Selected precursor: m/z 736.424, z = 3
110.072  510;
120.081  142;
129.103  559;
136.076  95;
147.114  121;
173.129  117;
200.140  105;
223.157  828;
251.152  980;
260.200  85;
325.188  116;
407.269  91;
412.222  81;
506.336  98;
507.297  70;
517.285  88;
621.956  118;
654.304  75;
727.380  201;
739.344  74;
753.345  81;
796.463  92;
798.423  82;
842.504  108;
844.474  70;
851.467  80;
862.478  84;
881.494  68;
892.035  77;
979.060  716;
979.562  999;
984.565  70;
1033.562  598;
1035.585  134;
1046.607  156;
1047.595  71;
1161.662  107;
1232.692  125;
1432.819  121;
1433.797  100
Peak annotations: 147.114 is y1+ +K, 260.200 is y2+ +L, 407.269 is y3+ +F, 506.336 is y4+ +V, 1033.562 is y9+, 517.285 is y9++, 1161.662 is y10+ +K, 1232.692 is y11+ +A, 1432.819 is y13+ +SL, 979.060 is y18++, 251.152 is b2+ +HL, 862.478 is b8+, 1046.607 is b10+ +LA, 851.467 is b16++, 129.103 is y1-H2O+, 844.474 is b8-H2O+, 223.157 is a2+, 200.140 is AK internal, 325.188 is PVQ internal, 412.222 is PVQS internal, 110.072 is imm H, 120.081 is imm F, 979.562 is y18++ 13C
Proposed peptides:
#1 HLPVQSISLAKPSLDDVFLK | firm
Modifications: none
Elemental formula: C102H167N25O29
Calculated monoisotopic mass: 2206.2362 Da
Share of listed intensity explained: 81%
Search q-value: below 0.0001
Organism: Acididesulfobacillus acetoxydans
Observed mass: 2206.250 Da

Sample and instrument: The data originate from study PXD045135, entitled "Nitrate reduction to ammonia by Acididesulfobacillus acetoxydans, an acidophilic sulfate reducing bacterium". Sample: Acididesulfobacillus acetoxydans. Experimental condition: strain: DSM 29876; material: cells; medium: anoxic basal medium with glycerol and yeast extract; time: mid-exponential phase; treatment: nitrate as electron acceptor (20 mM nitrate). The sample was digested using trypsin. Spectra were acquired by HCD fragmentation; the instrument was Orbitrap Exploris 480.